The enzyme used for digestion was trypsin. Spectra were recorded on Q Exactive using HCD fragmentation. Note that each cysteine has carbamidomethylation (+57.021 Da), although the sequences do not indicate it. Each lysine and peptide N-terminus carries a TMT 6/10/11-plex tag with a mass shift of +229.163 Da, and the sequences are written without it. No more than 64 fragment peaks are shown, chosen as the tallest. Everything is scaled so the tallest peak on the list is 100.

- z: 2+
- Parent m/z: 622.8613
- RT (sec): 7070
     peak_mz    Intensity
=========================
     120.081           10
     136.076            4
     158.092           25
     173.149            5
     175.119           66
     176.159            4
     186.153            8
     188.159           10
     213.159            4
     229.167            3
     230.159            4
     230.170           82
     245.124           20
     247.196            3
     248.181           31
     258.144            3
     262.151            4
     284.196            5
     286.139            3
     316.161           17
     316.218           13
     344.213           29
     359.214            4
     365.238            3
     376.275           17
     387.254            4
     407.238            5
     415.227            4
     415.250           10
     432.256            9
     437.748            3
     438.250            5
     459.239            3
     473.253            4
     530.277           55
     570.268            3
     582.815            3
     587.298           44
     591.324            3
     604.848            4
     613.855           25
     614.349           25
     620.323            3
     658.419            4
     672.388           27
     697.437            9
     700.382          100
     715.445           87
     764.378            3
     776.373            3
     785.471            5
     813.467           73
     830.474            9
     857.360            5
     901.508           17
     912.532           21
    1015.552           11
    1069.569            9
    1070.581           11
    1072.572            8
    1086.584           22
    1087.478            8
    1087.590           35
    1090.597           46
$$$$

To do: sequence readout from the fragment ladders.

The precursor has m/z 622.8613 and charge 2+, which gives a neutral mass of 1243.708 Da.

y ladder (C-terminus first), start = water + proton (19.018):
y1 175.119: +156.101 = R
y2 262.151: +87.032 = S
y4 432.256: +170.105 = a gap that may be A + V, or G + L/I (this step gives no order)
y6 658.419: +226.163 = tentatively L/I + L/I
y7 715.445: +57.026 = G
y8 830.474: +115.029 = D
y9 901.508: +71.034 = A
Step from the final y ion to the whole peptide (MH+): 343.21 = N with the terminal +229.16

b series read N-terminus first; origin at a proton (1.007):
b1 344.213: +343.206 = N with the terminal +229.16
b2 415.250: +71.037 = A
b3 530.277: +115.027 = D
b4 587.298: +57.021 = G
b5 700.382: +113.084 = L/I
b6 813.467: +113.085 = L/I
b7 912.532: +99.065 = V
Taking water and the last b ion from MH+ leaves 314.17 = unidentified residues

Given the precursor mass, the b ion at 912.532 and the y ion at 262.151 break bonds that are 71.04 apart: A

The matched sequence, NADGLIVASR, has a theoretical mass of 1243.709 Da. The masses do not tell L from I, so that choice is not read from the ladders.

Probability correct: 0.99
Fragment ions:
y1-NH3	158.092
y1	175.119
int. IV	213.159
whole tag	230.170
y2-NH3	245.124
int. VAS	258.144
y2	262.151
int. GLI	284.196
int. DGL	286.139
y3-NH3	316.161
a1	316.218
b1	344.213
a2	387.254
y4-NH3	415.227
b2	415.250
y4	432.256
b3	530.277
b4-NH3	570.268
b4	587.298
p-H2O^2+	613.855
p-NH3^2+	614.349
y6	658.419
a5	672.388
y7-H2O	697.437
b5	700.382
y7	715.445
a6	785.471
b6	813.467
y8	830.474
y9	901.508
b7	912.532